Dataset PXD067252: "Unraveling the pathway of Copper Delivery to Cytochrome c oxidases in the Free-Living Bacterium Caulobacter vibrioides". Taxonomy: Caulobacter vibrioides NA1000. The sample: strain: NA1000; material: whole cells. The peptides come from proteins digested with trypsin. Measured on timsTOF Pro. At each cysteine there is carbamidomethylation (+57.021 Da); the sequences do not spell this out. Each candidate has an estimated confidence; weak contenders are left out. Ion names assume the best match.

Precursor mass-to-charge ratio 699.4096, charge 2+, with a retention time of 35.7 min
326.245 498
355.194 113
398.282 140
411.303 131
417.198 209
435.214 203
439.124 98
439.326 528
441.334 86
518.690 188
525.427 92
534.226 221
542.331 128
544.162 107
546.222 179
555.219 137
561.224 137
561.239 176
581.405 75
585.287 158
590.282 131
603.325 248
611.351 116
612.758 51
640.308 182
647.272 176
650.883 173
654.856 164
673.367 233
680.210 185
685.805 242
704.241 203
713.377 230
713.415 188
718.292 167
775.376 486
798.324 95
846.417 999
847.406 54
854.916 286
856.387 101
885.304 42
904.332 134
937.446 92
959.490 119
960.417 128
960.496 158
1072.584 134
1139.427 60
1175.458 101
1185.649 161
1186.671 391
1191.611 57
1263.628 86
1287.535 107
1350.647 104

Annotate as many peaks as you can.
603.33 y_5 | 775.38 y_7 | 846.42 y_8 | 959.49 y_9 | 1072.58 y_10 | 1185.65 y_11 | 326.25 b_3 | 439.33 b_4

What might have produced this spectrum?
VLLLLAGDDQGRK [99%]

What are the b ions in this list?
b3 and b4.

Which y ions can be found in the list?
y5, y7, y8, y9, y10 and y11.